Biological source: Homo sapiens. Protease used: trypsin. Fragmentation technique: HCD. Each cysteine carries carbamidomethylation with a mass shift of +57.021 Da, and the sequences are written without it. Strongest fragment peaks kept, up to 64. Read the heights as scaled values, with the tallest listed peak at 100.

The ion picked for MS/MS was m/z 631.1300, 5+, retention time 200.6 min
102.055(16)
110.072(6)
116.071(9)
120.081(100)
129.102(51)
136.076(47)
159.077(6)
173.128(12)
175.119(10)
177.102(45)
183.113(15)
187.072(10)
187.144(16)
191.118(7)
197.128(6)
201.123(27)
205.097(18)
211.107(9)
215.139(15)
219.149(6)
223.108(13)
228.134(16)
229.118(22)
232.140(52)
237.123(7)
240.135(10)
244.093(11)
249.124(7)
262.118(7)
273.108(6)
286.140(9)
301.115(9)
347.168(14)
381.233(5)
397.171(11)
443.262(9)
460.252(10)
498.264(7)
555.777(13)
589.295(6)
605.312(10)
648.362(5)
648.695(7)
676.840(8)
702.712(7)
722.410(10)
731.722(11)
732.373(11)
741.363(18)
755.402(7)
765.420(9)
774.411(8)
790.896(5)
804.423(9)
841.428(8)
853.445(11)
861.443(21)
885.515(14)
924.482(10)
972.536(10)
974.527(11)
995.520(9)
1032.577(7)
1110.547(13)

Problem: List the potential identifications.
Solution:
1. LNEGVVEFASYGDLKNAIEKLSGKEIN(deam)GR (confidence 99%)

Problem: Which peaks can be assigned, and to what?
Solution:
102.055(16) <immonium E>
110.072(6) <unknown>
116.071(9) <unknown>
120.081(100) <immonium F>
129.102(51) <unknown>
136.076(47) <immonium Y>
159.077(6) <internal-AS>
173.128(12) <internal-LS-CO>
175.119(10) <y1>
177.102(45) <unknown>
183.113(15) <internal-LS-H2O>
187.072(10) <internal-EG>
187.144(16) <unknown>
191.118(7) <unknown>
197.128(6) <unknown>
201.123(27) <internal-LS>
205.097(18) <unknown>
211.107(9) <b2-NH3>
215.139(15) <unknown>
219.149(6) <unknown>
223.108(13) <unknown>
228.134(16) <b2>
229.118(22) <internal-VE>
232.140(52) <y2>
237.123(7) <unknown>
240.135(10) <unknown>
244.093(11) <internal-NE>
249.124(7) <unknown>
262.118(7) <unknown>
273.108(6) <unknown>
286.140(9) <internal-EGV>
301.115(9) <internal-NEG>
347.168(14) <y3>
381.233(5) <unknown>
397.171(11) <b4-NH3>
443.262(9) <unknown>
460.252(10) <y4>
498.264(7) <unknown>
555.777(13) <unknown>
589.295(6) <y5>
605.312(10) <unknown>
648.362(5) <y18+++>
648.695(7) <y18+++ iso1>
676.840(8) <unknown>
702.712(7) <y19+++>
722.410(10) <unknown>
731.722(11) <y20+++>
732.373(11) <unknown>
741.363(18) <unknown>
755.402(7) <y21+++>
765.420(9) <y14++>
774.411(8) <y7>
790.896(5) <unknown>
804.423(9) <y22+++>
841.428(8) <unknown>
853.445(11) <unknown>
861.443(21) <y8>
885.515(14) <unknown>
924.482(10) <unknown>
972.536(10) <unknown>
974.527(11) <y9>
995.520(9) <unknown>
1032.577(7) <unknown>
1110.547(13) <unknown>

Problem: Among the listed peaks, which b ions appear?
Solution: b2.

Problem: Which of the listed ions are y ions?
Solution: y1, y2, y3, y4, y5, y7, y8, y9, y14, y18, y19, y20, y21 and y22.

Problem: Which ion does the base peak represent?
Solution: m/z 120.081 is identified as immonium F, representing the immonium ion of phenylalanine.

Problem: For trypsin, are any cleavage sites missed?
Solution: Count: 3. Location: after K15, K20 and K24.